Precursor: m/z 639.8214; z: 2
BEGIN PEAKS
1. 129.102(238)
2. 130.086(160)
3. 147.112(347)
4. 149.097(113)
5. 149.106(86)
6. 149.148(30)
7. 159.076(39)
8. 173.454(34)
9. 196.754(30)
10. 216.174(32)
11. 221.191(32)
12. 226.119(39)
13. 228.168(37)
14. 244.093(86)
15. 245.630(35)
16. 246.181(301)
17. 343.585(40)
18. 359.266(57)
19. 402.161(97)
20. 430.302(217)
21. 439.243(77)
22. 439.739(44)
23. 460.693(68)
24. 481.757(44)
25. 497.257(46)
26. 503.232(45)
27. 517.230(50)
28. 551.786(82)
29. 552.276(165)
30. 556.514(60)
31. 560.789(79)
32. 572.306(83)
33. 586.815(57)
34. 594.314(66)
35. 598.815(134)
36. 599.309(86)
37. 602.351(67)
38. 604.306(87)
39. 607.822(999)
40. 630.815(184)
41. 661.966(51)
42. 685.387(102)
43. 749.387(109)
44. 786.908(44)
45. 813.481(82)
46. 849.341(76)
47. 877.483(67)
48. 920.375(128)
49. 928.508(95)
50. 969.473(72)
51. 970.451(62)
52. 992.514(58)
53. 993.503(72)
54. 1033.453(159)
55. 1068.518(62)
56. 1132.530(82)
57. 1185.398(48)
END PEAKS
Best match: ASQDKM(ox)GDALVK, probability 99%
Modifications: oxidation on M6 | Theoretical neutral mass: 1277.6286 Da | Share of listed intensity explained: 75% | Cleavages seen: 10 of 11 | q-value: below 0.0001 | Order not fixed by the main ion series: G7-D8
Interpreted peaks: 129.102 [y1-H2O] | 130.086 [y1-NH3] | 147.112 [y1] | 159.076 [b2] | 244.093 [QD internal] | 246.181 [y2] | 359.266 [y3] | 402.161 [b4] | 430.302 [y4] | 439.243 [y8++] | 460.693 [b9++] | 517.230 [b10++] | 551.786 [y10-H2O++] | 552.276 [y10-NH3++] | 560.789 [y10++] | 572.306 [y11-CH4SO++] | 602.351 [y6] | 604.306 [y11++] | 607.822 [precursor-CH4SO++] | 630.815 [precursor-H2O++] | 685.387 [y7-CH4SO] | 749.387 [y7] | 813.481 [y8-CH4SO] | 849.341 [b8] | 877.483 [y8] | 920.375 [b9] | 928.508 [y9-CH4SO] | 992.514 [y9] | 1033.453 [b10] | 1132.530 [b11]

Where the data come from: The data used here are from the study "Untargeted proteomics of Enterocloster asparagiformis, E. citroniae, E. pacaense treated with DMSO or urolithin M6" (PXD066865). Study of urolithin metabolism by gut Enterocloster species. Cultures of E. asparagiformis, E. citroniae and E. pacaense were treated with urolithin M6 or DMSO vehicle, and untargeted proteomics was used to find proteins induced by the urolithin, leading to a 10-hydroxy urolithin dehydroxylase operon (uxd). Conditions of this sample: material: cell lysate; treatment: vehicle (DMSO); time: 4 h. Protease: trypsin. Source instrument: Orbitrap Fusion.